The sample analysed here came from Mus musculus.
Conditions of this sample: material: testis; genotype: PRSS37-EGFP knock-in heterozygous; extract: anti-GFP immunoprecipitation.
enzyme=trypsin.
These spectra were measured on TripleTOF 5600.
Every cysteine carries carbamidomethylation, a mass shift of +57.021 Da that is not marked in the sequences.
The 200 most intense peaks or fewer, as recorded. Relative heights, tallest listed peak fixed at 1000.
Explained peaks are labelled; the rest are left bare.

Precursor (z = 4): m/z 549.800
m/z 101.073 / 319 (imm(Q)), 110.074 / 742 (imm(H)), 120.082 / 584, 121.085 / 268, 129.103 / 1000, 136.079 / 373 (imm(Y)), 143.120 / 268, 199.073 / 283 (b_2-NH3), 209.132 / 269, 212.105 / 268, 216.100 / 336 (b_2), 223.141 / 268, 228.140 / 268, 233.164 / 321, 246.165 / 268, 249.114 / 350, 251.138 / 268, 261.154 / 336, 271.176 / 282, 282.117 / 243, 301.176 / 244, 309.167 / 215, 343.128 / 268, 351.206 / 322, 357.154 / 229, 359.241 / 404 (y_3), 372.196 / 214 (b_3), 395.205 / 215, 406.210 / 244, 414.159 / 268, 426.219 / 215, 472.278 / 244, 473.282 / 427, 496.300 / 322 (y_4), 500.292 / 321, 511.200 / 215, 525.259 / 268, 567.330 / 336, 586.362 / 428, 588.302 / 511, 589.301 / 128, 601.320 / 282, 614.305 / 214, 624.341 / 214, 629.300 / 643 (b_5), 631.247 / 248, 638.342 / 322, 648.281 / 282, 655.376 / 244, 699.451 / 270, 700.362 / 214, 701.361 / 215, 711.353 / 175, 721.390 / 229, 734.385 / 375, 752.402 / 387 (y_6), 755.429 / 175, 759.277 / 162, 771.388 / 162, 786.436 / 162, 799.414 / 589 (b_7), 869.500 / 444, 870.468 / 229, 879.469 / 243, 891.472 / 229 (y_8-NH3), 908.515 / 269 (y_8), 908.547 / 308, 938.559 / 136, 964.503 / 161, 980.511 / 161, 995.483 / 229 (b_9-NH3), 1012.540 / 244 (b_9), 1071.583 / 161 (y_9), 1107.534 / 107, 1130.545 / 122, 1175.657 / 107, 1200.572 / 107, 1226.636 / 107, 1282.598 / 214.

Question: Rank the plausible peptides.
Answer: SQRQELGVNLYGVQQHLAR - 99%

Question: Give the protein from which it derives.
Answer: Coiled-coil domain-containing protein 40 (Ccdc40, Q8BI79), residues 372 to 390.